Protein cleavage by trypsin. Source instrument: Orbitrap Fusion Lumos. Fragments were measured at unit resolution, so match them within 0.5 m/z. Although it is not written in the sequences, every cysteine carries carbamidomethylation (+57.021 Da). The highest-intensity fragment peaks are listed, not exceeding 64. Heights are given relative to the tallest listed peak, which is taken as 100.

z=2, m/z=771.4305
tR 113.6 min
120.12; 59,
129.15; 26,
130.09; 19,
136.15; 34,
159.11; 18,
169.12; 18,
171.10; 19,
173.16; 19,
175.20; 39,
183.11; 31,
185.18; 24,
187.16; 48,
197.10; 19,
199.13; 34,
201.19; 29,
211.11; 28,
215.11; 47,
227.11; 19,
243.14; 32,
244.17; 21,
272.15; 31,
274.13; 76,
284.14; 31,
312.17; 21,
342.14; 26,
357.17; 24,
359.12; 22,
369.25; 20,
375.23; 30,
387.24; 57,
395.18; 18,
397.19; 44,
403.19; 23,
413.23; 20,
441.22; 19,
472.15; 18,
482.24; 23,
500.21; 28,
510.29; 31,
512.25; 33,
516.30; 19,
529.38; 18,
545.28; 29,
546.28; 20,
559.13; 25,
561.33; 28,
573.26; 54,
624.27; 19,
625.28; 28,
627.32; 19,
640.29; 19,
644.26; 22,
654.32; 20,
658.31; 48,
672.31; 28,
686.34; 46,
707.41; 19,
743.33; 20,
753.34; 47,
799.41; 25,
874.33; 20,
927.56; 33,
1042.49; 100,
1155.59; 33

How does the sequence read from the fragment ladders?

Since the precursor at m/z 771.4305 has charge 2+, its neutral mass is 1540.846 Da.

y ions, from the C-terminus, starting at water plus a proton (19.018):
y1 175.20: +156.18 = R
y3 403.19: +227.99 = a gap consistent with D + L/I, or E + V, or M + P, or N + N
y4 516.30: +113.11 = L/I
y5 573.26: +56.96 = G
y6 686.34: +113.08 = L/I
y7 799.41: +113.07 = L/I
y8 927.56: +128.15 = K/Q
y9 1042.49: +114.93 = D
y10 1155.59: +113.10 = L/I
Whole peptide (MH+) minus the last y ion: 386.26 = a stretch that the mass alone does not identify

The b ions, taken from the N-terminus, build up from a proton (1.007):
b? 274.13: +273.12 = a gap consistent with C(+57.02) + L/I, or S + W
b? 387.24: +113.11 = L/I
b? 500.21: +112.97 = L/I
b? 743.33: +243.12 = a gap consistent with D + K/Q, or E + N, or G + W, or R + S

These singly charged ions give only part of the sequence: [gap 273.12]LLD(K/Q)LLGL[gap 227.99]R. L stands for leucine or isoleucine, which have the same mass.

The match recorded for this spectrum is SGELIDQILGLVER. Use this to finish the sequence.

273.12 Da is SGE, whose residues add up to 273.096.
227.99 Da is VE, whose residues add up to 228.111.
Total: 1540.846 Da calculated, 1540.846 Da from the precursor.

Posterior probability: 99%
Peak annotations: [(1042.49, "y(9)"), (274.13, "b(3)"), (387.24, "b(4)"), (573.26, "y(5)"), (686.34, "y(6)"), (175.20, "y(1)"), (927.56, "y(8)"), (1155.59, "y(10)"), (500.21, "b(5)"), (799.41, "y(7)"), (403.19, "y(3)"), (482.24, "b(5)-H2O"), (359.12, "a(4)"), (743.33, "b(7)"), (369.25, "b(4)-H2O"), (516.30, "y(4)"), (472.15, "a(5)")]